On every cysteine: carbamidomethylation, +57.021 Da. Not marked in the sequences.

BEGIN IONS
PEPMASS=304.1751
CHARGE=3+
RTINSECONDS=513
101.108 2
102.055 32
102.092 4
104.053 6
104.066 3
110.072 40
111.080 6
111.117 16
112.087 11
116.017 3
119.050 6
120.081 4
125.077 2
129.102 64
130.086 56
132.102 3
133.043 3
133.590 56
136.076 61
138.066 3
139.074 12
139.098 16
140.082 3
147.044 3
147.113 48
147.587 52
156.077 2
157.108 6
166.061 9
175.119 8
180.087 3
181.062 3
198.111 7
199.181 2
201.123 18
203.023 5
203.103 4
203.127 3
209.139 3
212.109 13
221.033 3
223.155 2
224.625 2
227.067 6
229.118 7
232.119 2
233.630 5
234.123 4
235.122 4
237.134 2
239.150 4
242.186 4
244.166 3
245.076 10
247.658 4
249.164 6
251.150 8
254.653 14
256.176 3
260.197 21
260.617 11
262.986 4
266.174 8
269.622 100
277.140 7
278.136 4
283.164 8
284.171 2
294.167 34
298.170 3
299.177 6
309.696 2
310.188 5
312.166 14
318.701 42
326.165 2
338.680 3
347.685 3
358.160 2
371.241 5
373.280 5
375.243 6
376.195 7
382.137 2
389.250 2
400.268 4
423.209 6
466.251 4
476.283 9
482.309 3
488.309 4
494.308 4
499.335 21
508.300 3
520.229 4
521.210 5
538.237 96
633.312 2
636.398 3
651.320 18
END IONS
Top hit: RHEDILK
Match probability: 99%
Theoretical neutral mass: 909.5032 Da | Explained intensity: 60% | Backbone bonds with an ion: 5 of 6 | Residues the ladder does not order: R1-H2
Matched peaks: 147.113 = y1, 260.197 = y2, 373.280 = y3, 488.309 = y4, 294.167 = b2, 147.587 = b2++, 423.209 = b3, 212.109 = b3++, 538.237 = b4, 269.622 = b4++, 651.320 = b5, 326.165 = b5++, 129.102 = y1-H2O, 130.086 = y1-NH3, 242.186 = y2-H2O, 277.140 = b2-NH3, 139.074 = b2-NH3++, 203.103 = b3-H2O++, 520.229 = b4-H2O, 521.210 = b4-NH3, 260.617 = b4-H2O++, 633.312 = b5-H2O, 266.174 = a2, 298.170 = precursor-H2O+++, 201.123 = int(DI-CO), 227.067 = int(ED-H2O), 229.118 = int(DI), 245.076 = int(ED), 358.160 = int(EDI), 382.137 = int(HED), 101.108 = K immonium, 102.055 = E immonium, 110.072 = H immonium, 112.087 = R-NH3 immonium

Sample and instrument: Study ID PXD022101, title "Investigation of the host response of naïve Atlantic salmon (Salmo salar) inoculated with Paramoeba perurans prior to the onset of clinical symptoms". Sample species: Salmo salar. Conditions of this sample: material: blood serum. Digestion: trypsin. Instrument: Q Exactive (fragmentation by HCD).